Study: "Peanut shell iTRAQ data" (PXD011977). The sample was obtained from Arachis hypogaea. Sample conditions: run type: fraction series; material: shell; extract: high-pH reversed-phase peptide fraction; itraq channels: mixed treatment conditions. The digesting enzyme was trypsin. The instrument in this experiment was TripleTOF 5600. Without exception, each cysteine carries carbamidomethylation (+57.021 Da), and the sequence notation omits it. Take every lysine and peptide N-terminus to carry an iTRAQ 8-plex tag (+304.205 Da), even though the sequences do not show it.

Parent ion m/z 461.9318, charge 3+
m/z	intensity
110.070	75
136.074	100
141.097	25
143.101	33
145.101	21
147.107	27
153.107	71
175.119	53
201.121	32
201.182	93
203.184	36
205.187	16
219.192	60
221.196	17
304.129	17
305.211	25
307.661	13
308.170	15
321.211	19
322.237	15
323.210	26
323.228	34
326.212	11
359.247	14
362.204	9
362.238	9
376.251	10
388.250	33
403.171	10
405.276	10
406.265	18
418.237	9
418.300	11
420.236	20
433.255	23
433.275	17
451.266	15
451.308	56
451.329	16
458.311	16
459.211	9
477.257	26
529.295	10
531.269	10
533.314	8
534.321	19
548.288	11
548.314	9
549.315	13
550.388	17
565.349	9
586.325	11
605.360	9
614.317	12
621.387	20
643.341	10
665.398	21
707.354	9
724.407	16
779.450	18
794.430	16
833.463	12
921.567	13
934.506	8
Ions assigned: 136.074 (imm Y), 175.119 (y1+), 305.211 (cleaved tag), 405.276 (a1+), 433.255 (y3-H2O+), 433.275 (b1+), 451.266 (y3+), 534.321 (b2+), 665.398 (y5+), 833.463 (y7-NH3+), 934.506 (y8-NH3+)
Call: QTGQTIYIR
Assignment confidence: 0.75
Other candidates: TQAGTYVIAR 0.05
More than one peptide fits the precursor and some of the fragments.
Measured neutral mass: 1382.774 Da